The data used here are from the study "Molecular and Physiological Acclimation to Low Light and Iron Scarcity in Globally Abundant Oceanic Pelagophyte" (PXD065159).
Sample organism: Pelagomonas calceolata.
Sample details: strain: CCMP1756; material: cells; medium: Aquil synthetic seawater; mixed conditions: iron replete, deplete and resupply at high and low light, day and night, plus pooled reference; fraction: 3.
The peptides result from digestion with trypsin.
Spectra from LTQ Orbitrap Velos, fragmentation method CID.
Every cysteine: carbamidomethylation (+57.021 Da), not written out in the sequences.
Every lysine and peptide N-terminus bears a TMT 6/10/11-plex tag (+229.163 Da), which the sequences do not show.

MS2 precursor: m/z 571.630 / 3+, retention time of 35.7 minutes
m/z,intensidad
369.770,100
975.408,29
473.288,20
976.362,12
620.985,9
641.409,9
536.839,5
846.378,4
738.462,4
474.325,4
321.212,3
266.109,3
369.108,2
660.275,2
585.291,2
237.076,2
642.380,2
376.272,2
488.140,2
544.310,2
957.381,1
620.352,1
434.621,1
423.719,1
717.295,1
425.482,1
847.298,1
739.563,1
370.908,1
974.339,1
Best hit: ADDEGEEPPAPK
Probability: 85%
Other contenders: n/a
PTMs: only the fixed ones; Formula: C68[13C]8H119N15[15N]2O27; Explained intensity: 23%; Bonds covered: 4 of 11; Cleavage: one end was not made by the enzyme
Identified fragments:
y1	376.272
y4	641.409
y4++	321.212
y5	738.462
b6	846.378
b7	975.408
b7-H2O	957.381